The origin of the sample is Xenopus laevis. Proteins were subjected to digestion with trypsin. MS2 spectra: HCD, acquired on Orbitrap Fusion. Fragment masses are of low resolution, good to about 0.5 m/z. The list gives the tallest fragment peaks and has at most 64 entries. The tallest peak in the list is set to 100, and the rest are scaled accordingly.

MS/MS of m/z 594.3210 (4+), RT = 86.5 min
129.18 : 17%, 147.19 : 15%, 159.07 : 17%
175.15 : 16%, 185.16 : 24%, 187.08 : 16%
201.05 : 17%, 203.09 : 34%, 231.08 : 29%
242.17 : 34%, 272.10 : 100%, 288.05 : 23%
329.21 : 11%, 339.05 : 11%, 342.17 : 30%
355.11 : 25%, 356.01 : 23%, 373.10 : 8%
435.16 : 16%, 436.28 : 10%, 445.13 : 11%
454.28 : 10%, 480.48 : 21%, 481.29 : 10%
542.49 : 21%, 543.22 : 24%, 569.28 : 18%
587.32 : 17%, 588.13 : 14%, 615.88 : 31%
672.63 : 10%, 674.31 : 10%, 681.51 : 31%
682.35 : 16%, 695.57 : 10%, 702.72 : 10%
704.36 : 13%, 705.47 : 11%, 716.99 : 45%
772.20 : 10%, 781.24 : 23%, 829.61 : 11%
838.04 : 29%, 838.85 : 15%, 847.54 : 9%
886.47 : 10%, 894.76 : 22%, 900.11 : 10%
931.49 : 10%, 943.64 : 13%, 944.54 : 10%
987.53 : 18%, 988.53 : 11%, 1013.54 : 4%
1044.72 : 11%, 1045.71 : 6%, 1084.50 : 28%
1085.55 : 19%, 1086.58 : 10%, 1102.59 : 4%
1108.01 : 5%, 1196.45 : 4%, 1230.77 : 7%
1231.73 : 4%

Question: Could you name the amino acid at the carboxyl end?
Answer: K, that is, lysine.

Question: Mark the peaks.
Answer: y1-H2O 129.18, y1 147.19, a2 203.09, b2 231.08, b3 288.05, a4 373.10, b6-H2O 569.28, b6 587.32, y10²⁺ 615.88, y5 674.31, y11²⁺ 681.51, y12²⁺ 716.99, y13²⁺ 781.24, y14²⁺ 838.04, y15²⁺ 894.76, y7 931.49, y17²⁺ 987.53, b10 1013.54, y8 1044.72, y8+i 1045.71, y10 1230.77

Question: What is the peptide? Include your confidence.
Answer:
1. TEGLSVLNQAMSVIKERIEEK (0.99)

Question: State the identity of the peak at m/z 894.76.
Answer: The m/z 894.76 peak is y15²⁺, meaning the last 15 residues (LNQAMSVIKERIEEK), charge 2+.

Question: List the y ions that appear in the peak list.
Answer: y1, y5, y7, y8, y10, y11, y12, y13, y14, y15 and y17.

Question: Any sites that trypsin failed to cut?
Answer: The sequence shows 2: after K15 and R17.

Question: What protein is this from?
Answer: Eukaryotic translation initiation factor 2 subunit 1 (eif2s1, Q7ZTK4), residues 245 to 265; number of other genes with the same peptide: 3.